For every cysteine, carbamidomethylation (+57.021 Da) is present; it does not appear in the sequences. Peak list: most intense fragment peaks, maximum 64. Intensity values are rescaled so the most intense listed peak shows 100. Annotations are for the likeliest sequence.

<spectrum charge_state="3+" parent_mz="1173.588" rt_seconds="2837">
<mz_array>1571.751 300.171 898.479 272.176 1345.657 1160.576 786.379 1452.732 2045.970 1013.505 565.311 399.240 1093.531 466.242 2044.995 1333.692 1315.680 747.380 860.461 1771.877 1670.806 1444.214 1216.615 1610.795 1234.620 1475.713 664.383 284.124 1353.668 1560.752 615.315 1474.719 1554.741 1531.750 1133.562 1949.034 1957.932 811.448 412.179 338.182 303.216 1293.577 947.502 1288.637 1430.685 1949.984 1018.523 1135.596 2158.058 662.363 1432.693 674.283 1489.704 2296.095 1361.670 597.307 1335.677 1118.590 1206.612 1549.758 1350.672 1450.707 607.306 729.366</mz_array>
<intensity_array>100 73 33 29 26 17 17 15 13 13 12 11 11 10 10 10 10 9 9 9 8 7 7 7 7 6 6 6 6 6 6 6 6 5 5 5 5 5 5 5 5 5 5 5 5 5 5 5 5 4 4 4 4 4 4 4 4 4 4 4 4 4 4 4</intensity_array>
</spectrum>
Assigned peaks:
272.176,a2
284.124,int(PEG)
300.171,b2
338.182,y2
399.240,b3
466.242,y3
565.311,y4
597.307,b5-18
615.315,b5
662.363,int(PNSLHL)
664.383,y5
674.283,int(PEGQFD)
729.366,b13-17^2
786.379,y13^2
811.448,y6
898.479,y7
1013.505,y8
1093.531,b10-18
1160.576,y9
1206.612,b11-18
1288.637,y10
1333.692,a12
1345.657,y11
1353.668,y23^2
1361.670,b12
1444.214,y25-17^2
1452.732,y25^2
1474.719,y12
1475.713,y12 M+1
1554.741,y13-17
1560.752,y27^2
1571.751,y13
1670.806,y14
1771.877,y15
1957.932,y16
2044.995,y17
2158.058,y18
Best match: LWVTDPTPNSLHLSWTVPEGQFDSFVVQYR, probability 99%
Mods: none
Chemical formula: C164H236N40O47
Share of listed intensity explained: 77%
Bond coverage: 21 of 29
Residues the ladder does not order: L1-W2, T4-D5, P6-T7, P8-H12, Y29-R30

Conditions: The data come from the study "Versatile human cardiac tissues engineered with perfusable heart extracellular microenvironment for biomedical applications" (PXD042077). The sample derives from Sus scrofa domesticus. The sample: material: decellularized heart extracellular matrix hydrogel. The digestion used trypsin. MS2 spectra: HCD, acquired on Q Exactive HF.